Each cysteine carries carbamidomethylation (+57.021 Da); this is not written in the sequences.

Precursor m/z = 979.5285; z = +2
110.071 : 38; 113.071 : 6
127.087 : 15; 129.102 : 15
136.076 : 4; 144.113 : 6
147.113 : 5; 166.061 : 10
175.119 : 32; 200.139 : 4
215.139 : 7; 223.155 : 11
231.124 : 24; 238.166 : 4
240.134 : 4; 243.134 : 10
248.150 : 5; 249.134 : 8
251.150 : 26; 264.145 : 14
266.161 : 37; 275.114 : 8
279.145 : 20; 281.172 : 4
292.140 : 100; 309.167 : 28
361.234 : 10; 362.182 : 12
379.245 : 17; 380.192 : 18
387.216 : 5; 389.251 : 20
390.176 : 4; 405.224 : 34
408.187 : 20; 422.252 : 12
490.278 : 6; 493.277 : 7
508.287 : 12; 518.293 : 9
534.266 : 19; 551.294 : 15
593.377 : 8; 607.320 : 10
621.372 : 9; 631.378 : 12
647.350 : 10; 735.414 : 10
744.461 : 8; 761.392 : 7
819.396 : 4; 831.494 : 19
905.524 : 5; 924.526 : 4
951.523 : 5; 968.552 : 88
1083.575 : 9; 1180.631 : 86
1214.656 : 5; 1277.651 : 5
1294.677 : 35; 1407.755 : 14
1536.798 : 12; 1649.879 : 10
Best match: (+43.01)-KHLEINPDHSIIETLR
P(correct): 0.99
From protein: Heat shock protein HSP 90-alpha (HSP90AA1, P07900)
Position in protein: 632-647
Order not shown by the fragments: K1-H2, T14-L15
Labelled peaks: 175.119 [y1], 389.251 [y3], 518.293 [y4], 631.378 [y5], 744.461 [y6], 831.494 [y7], 968.552 [y8], 1083.575 [y9], 1180.631 [y10], 1294.677 [y11], 1407.755 [y12], 1536.798 [y13], 1649.879 [y14], 309.167 [b2], 422.252 [b3], 551.294 [b4], 951.523 [y8-NH3], 1277.651 [y11-NH3], 292.140 [b2-NH3], 405.224 [b3-NH3], 534.266 [b4-NH3], 647.350 [b5-NH3], 761.392 [b6-NH3], 144.113 [a1], 281.172 [a2], 215.139 [TL internal], 223.155 [HL-CO internal], 243.134 [LE internal], 251.150 [HL internal], 362.182 [HLE-H2O internal], 380.192 [HLE internal], 493.277 [HLEI internal], 110.071 [immonium H]

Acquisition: Species sampled: Homo sapiens. Recorded for this sample: clinical group: histologically normal; time: adult; material: CD4+ T cells; extract: SDS-PAGE gel protein fractionation; method: gel fractionation, LTQ Orbitrap Velos; fraction: 33. Proteolysis: trypsin. Fragmentation mode: HCD.